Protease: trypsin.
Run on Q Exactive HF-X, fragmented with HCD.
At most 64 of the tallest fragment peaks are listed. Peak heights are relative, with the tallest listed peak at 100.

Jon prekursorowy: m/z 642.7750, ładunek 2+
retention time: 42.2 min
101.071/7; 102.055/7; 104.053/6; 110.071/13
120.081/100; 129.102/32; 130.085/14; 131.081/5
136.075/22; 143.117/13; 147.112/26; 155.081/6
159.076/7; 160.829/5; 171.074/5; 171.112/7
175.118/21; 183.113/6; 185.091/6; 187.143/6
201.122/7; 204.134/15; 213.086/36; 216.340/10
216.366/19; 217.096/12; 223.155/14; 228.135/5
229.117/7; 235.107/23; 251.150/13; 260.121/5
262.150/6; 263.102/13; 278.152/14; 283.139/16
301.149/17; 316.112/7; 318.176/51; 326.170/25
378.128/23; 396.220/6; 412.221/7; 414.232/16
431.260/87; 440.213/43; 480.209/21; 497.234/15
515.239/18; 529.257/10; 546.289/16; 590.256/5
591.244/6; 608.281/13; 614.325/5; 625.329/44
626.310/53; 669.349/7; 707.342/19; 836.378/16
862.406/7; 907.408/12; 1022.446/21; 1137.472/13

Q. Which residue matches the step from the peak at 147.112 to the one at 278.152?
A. Observed difference: 131.040. Matching residue: methionine (M). Residue mass: 131.040.

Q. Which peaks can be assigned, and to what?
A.
ion	m/z
y1	147.11
y2	278.15
y4	480.21
y6	707.34
y7	836.38
y8	907.41
y9	1022.45
y10	1137.47
b2	263.10
b3	378.13
y1-H2O	129.10
y1-NH3	130.09
y5-H2O	590.26
y5-NH3	591.24
a2	235.11
int. DAE	316.11
immonium Q	101.07
immonium E	102.06
immonium M	104.05
immonium F	120.08

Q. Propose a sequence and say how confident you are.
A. FDDAEVQSDMK (firm, 99%)

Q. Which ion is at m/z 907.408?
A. You are looking at y8 at m/z 907.408, which corresponds to the last 8 residues (AEVQSDMK), charge 1+.

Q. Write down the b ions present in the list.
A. b2 and b3.

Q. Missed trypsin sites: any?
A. None were missed.

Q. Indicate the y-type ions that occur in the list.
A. y1, y2, y4, y6, y7, y8, y9 and y10.